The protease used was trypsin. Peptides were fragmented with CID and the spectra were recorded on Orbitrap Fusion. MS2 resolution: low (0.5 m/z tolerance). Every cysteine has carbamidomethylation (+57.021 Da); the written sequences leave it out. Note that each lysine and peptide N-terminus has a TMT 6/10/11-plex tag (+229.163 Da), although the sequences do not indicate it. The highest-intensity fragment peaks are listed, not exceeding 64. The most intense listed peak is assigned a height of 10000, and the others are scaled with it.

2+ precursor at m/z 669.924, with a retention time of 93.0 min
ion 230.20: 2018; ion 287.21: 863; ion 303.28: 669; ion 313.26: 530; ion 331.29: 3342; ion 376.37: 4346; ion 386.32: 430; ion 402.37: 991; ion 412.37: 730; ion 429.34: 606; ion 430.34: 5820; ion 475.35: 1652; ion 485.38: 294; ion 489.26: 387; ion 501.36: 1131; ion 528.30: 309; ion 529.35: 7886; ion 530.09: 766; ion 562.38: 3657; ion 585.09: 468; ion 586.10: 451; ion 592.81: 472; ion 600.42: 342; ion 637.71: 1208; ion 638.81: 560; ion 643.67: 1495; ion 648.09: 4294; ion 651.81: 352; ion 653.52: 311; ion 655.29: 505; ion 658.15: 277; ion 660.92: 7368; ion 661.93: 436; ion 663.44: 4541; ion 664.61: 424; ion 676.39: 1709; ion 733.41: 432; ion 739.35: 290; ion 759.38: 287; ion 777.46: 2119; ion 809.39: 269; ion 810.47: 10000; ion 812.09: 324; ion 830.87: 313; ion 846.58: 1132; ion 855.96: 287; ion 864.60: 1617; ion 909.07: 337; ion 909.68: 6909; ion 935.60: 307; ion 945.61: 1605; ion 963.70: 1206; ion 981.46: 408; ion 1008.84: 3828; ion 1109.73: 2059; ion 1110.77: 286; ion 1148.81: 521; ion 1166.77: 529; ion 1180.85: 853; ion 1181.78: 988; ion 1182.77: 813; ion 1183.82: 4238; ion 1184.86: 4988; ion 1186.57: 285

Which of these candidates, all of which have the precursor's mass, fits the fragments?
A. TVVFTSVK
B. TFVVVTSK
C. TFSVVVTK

Option A.

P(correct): 99%
What each peak is: 376.37 y1, 475.35 y2, 562.38 y3, 663.44 y4, 810.47 y5, 909.68 y6, 1008.84 y7, 331.29 b1, 430.34 b2, 529.35 b3, 676.39 b4, 777.46 b5, 864.60 b6, 963.70 b7, 412.37 b2-18, 759.38 b5-18, 846.58 b6-18, 945.61 b7-18, 303.28 a1, 402.37 a2, 501.36 a3, 935.60 a7, 660.92 parent-18^2+, 664.61 y4 isotope